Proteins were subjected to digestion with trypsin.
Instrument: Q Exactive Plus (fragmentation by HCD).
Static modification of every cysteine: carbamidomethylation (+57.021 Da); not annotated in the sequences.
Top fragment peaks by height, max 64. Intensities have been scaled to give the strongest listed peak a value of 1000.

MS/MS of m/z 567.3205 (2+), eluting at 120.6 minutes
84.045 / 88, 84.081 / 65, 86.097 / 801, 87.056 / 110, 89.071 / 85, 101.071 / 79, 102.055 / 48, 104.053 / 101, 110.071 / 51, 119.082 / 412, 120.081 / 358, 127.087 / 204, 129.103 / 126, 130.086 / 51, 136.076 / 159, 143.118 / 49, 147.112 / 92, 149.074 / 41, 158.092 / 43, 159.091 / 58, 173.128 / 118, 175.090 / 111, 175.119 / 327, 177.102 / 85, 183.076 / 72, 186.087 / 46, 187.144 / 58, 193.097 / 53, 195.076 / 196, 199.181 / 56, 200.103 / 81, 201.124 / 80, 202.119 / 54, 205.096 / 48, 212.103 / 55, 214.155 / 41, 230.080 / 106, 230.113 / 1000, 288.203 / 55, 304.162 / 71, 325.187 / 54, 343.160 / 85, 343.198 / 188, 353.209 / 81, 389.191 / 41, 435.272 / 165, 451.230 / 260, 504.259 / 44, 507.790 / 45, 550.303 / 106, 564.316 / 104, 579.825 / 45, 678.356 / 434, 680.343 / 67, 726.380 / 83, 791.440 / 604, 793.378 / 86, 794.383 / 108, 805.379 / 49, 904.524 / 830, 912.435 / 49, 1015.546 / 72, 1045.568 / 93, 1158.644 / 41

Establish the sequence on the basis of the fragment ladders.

At charge 2+, a precursor m/z of 567.3205 gives a neutral mass of 1132.626 Da.

Starting from water plus a proton (19.018), the y series reads from the C-terminus:
y1 175.119: +156.101 = R
y2 288.203: +113.084 = L/I
y3 435.272: +147.069 = F
y4 550.303: +115.031 = D
y5 678.356: +128.053 = Q
y6 791.440: +113.084 = L/I
y7 904.524: +113.084 = L/I
From the last y ion to the whole peptide (MH+): 229.11 = possibly Q + T

b ions: N-terminus first, starting mass one proton (1.007):
b2 230.113: +229.106 = possibly Q + T
b3 343.198: +113.085 = L/I

Sequence with mass gaps: (229.106 Da)LLQDFLR. I and L are not distinguished.

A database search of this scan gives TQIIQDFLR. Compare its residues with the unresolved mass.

229.106: TQ, 229.106 by calculation
Peptide mass: 1132.624 Da (calculated).

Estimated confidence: firm, 99%
Fragment annotation: 84.05 = Q-NH3 immonium, 86.10 = L/I immonium, 101.07 = Q immonium, 120.08 = F immonium, 158.09 = y1-NH3, 175.12 = y1, 202.12 = a2, 212.10 = b2-H2O, 230.11 = b2, 288.20 = y2, 325.19 = b3-H2O, 343.20 = b3, 435.27 = y3, 507.79 = y8-H2O++, 550.30 = y4, 678.36 = y5, 791.44 = y6, 904.52 = y7